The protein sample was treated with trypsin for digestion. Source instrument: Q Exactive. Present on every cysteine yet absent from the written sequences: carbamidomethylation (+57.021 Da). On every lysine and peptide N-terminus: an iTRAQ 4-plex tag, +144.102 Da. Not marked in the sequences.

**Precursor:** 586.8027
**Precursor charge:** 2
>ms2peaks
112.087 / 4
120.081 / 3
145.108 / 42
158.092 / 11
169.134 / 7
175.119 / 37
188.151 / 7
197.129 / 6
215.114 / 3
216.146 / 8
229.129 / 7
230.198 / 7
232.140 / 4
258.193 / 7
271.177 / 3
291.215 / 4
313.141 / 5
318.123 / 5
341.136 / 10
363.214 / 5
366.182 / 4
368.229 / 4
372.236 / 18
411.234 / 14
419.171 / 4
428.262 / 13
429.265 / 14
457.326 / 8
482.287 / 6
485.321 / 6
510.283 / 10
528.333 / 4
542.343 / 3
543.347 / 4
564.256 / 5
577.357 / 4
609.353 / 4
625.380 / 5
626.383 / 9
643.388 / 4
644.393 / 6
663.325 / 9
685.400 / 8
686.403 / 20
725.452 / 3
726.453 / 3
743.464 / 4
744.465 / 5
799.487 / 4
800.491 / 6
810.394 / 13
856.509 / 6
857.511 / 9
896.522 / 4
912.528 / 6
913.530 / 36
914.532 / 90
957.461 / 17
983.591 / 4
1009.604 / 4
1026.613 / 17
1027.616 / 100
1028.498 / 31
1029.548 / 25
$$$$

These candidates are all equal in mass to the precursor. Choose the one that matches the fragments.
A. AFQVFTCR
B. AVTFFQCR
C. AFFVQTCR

The answer is AFFVQTCR, option C. Match counts for b and y ions: 5 for A, 3 for B and 9 for C.

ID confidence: 0.98
Peak labels: 145.108 is whole tag | 175.119 is y1+ | 957.461 is y7+ | 810.394 is y6+ | 158.092 is y1-NH3+ | 510.283 is b3+ | 663.325 is y5+ | 216.146 is b1+ | 188.151 is a1+ | 482.287 is a3+ | 363.214 is b2+ | 318.123 is y2-NH3+ | 564.256 is y4+ | 609.353 is b4+ | 112.087 is imm R-NH3 | 419.171 is y3-NH3+ | 120.081 is imm F